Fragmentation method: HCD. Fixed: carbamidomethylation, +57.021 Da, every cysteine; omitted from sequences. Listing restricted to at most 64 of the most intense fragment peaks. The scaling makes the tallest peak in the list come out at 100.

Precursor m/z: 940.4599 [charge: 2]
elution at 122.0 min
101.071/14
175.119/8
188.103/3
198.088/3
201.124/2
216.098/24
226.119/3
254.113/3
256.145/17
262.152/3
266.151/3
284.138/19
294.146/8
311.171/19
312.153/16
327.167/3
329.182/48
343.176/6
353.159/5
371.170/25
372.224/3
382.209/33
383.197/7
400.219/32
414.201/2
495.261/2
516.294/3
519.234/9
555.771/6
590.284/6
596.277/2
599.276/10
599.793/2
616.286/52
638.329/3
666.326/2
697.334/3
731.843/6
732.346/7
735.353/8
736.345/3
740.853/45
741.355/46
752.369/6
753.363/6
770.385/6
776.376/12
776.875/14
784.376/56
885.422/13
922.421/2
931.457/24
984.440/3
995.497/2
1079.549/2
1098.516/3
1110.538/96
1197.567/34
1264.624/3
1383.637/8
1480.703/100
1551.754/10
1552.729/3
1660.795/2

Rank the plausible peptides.
QSLAPWSPQTPAPPCSR (99%)

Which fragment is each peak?
1480.70 = y13+; 1110.54 = y10+; 784.38 = y7+; 616.29 = y5+; 329.18 = b3+; 741.36 = y13++ M+1; 740.85 = y13++; 1197.57 = y11+; 382.21 = b4-H2O+; 400.22 = b4+; 371.17 = internal PWS; 931.46 = prec-H2O++; 216.10 = b2+; 311.17 = b3-H2O+; 284.14 = internal PW; 256.15 = internal PW-CO; 312.15 = b3-NH3+; 776.88 = y14++ M+1; 101.07 = a1+; 885.42 = y8+; 776.38 = y14++; 1551.75 = y14+; 519.23 = y4+; 175.12 = y1+; 1383.64 = y12+; 383.20 = b4-NH3+; 732.35 = y13-NH3++; 590.28 = y11-H2O++; 555.77 = y10++; 752.37 = b7-H2O+; 731.84 = y13-H2O++; 770.39 = b7+; 753.36 = b7-NH3+; 353.16 = internal PWS-H2O; 327.17 = internal PQT; 198.09 = b2-H2O+; 226.12 = internal PQ; 697.33 = internal PWSPQT; 266.15 = internal PAP; 1264.62 = b12+; 262.15 = y2+; 188.10 = a2+; 372.22 = a4+; 666.33 = b6-NH3+; 995.50 = b9+; 201.12 = internal SL; 414.20 = internal SPQT

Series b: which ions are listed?
b2, b3, b4, b7, b9 and b12.

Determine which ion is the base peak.
m/z 1480.703, ion y13+, the last 13 residues (PWSPQTPAPPCSR), charge 1+.

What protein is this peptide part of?
Serine beta-lactamase-like protein LACTB, mitochondrial (LACTB, P83111), residues 86 to 102.

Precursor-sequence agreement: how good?
The calculated value is m/z 940.4596, and the resulting error is +0.3 ppm.